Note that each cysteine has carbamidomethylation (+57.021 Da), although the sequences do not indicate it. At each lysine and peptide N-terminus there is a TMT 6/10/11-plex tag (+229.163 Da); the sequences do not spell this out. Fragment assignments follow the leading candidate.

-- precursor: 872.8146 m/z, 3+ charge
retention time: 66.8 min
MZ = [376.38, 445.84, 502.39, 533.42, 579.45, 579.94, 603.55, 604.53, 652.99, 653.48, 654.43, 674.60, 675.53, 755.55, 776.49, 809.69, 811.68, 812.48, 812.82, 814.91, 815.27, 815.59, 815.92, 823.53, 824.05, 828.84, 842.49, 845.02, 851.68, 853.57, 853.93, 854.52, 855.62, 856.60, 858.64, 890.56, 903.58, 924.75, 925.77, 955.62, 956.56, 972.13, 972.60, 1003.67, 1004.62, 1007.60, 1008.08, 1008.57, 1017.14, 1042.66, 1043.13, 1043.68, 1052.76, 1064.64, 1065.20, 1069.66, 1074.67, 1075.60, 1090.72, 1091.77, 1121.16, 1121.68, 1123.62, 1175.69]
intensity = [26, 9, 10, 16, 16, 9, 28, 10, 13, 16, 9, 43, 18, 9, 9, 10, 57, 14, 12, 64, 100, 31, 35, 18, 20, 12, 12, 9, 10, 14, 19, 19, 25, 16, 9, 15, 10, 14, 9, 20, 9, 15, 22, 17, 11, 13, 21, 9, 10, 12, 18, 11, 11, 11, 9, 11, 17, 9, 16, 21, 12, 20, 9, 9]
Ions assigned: 376.38 (y1), 603.55 (y3), 674.60 (y4), 811.68 (y5), 924.75 (y6), 1052.76 (y7), 1042.66 (y17²⁺), 533.42 (b3), 890.56 (b7), 1003.67 (b8), 1074.67 (b9), 1175.69 (b10), 903.58 (b15²⁺), 972.13 (b16²⁺), 1007.60 (b17²⁺), 1064.64 (b18²⁺), 1121.16 (b19²⁺), 604.53 (y3 isotope), 675.53 (y4 isotope), 812.48 (y5 isotope), 925.77 (y6 isotope), 1004.62 (b8 isotope), 1075.60 (b9 isotope)
Possible identities:
1. TSN(deam)GTQALATFIEQLHANIK	fairly confident
Mods: deamidation on N3; Monoisotopic mass: 2615.4325 Da; Share of listed intensity explained: 35%; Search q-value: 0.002

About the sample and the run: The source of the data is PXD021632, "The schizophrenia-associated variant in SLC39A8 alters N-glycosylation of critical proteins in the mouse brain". The sample originates from Mus musculus. Sample conditions: material: cerebral cortex; time: adult; extract: N-glycopeptides (HILIC and multi-lectin enrichment, PNGase F deglycosylated); fraction: 14. The digestion used trypsin. The instrument was Orbitrap Fusion Lumos, and the fragmentation method was CID. Fragment m/z values are accurate only to about 0.5.